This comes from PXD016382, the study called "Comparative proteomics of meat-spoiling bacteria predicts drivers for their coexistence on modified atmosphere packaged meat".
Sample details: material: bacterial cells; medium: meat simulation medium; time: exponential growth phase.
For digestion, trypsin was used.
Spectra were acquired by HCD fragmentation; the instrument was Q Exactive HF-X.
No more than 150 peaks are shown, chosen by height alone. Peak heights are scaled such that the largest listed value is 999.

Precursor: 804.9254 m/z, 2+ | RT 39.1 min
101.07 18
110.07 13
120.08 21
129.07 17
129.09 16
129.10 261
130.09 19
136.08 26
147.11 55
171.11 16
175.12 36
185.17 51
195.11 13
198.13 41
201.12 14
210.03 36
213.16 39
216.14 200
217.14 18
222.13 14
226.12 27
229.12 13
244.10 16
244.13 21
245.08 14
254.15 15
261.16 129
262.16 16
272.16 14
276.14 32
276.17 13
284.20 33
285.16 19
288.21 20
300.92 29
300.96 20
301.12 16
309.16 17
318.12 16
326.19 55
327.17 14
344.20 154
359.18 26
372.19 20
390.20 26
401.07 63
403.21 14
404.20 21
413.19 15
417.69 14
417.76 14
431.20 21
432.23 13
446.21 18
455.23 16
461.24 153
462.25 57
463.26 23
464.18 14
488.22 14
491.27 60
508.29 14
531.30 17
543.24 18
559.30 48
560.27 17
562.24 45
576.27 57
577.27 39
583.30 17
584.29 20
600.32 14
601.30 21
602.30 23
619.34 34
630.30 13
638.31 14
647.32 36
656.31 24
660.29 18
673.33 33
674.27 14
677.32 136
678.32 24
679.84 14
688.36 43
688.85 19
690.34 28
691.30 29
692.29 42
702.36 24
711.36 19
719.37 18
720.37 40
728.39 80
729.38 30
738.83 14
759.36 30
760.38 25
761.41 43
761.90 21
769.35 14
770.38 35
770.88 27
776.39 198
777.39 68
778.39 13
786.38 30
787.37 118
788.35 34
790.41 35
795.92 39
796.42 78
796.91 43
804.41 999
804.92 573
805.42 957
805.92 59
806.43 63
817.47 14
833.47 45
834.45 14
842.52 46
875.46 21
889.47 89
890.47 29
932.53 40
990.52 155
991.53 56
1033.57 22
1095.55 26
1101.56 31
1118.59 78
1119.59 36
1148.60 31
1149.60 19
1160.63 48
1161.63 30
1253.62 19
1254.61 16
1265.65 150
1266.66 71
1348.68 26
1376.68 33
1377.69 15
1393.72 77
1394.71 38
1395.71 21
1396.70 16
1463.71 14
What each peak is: 147.11 = y1, 261.16 = y2, 390.20 = y3, 461.24 = y4, 576.27 = y5, 677.32 = y6, 776.39 = y7, 889.47 = y8, 990.52 = y9, 1118.59 = y10, 1265.65 = y11, 1393.72 = y12, 761.41 = y13²⁺, 216.14 = b2, 344.20 = b3, 491.27 = b4, 619.34 = b5, 720.37 = b6, 833.47 = b7, 932.53 = b8, 1033.57 = b9, 1148.60 = b10, 1348.68 = b12, 129.10 = y1-H2O, 130.09 = y1-NH3, 244.13 = y2-NH3, 372.19 = y3-H2O, 660.29 = y6-NH3, 759.36 = y7-NH3, 1101.56 = y10-NH3, 1376.68 = y12-NH3, 688.36 = y12-H2O²⁺, 198.13 = b2-H2O, 326.19 = b3-H2O, 327.17 = b3-NH3, 602.30 = b5-NH3, 702.36 = b6-H2O, 508.29 = b9-H2O²⁺, 795.92 = prec-H2O²⁺, 796.42 = prec-NH3²⁺, 804.92 = prec²⁺, 185.17 = IV-CO internal, 201.12 = VT internal, 213.16 = IV internal, 244.10 = EN internal, 276.14 = QF internal, 404.20 = QFQ internal, 101.07 = imm. Q, 120.08 = imm. F, 217.14 = b2+i, 262.16 = y2+i, 577.27 = y5+i, 678.32 = y6+i, 688.85 = y12-H2O²⁺+i, 777.39 = y7+i, 778.39 = y7+2i, 805.42 = prec²⁺+i, 805.92 = prec²⁺+2i, 890.47 = y8+i, 991.53 = y9+i, 1119.59 = y10+i, 1149.60 = b10+i, 1266.66 = y11+i, 1377.69 = y12-NH3+i, 1394.71 = y12+i, 1395.71 = y12+2i, 1396.70 = y12+3i
Peptide candidates:
1) SKQFQTIVTDAENK	very high, 99%
Modifications: none
Molecular formula: C69H113N19O25
Calculated mass: 1607.8155 Da
Intensity explained: 62%
Neutral mass: 1607.836 Da